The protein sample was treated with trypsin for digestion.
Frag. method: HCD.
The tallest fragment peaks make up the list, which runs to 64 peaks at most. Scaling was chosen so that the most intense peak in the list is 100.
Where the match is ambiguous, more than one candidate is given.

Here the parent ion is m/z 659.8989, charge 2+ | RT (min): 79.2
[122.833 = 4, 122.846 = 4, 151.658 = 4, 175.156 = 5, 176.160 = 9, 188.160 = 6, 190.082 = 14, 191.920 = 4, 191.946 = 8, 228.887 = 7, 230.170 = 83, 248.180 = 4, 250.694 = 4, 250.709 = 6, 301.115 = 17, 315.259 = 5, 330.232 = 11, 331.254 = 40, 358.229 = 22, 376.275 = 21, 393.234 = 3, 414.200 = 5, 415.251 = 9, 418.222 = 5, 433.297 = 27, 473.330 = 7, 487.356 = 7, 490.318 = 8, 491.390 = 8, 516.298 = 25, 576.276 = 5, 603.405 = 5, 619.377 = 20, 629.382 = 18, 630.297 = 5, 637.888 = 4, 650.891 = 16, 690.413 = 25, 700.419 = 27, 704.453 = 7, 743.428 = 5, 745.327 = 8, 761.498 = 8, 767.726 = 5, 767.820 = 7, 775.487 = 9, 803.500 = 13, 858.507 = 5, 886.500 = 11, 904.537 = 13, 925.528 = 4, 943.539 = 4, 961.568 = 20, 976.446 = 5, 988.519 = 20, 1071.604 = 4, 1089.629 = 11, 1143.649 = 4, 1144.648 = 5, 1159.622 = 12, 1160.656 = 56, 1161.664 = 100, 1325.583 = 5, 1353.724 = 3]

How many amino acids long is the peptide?
Peptide length = 8 residues.

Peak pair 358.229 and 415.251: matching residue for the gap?
They sit 57.022 apart, and that matches glycine (G) (residue mass 57.021).

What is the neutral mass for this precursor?
Computed: 1317.783 Da. Method: (m/z − 1.00728) × 2.

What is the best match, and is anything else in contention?
[TMT6plex]-QGTIAWGK[TMT6plex] - 99%

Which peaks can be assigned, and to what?
376.28: y1
433.30: y2
619.38: y3
690.41: y4
803.50: y5
961.57: y7
358.23: b1
415.25: b2
516.30: b3
629.38: b4
700.42: b5
886.50: b6
330.23: a1
858.51: a6
650.89: prec-H2O++
230.17: intact tag

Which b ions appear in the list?
b1, b2, b3, b4, b5 and b6.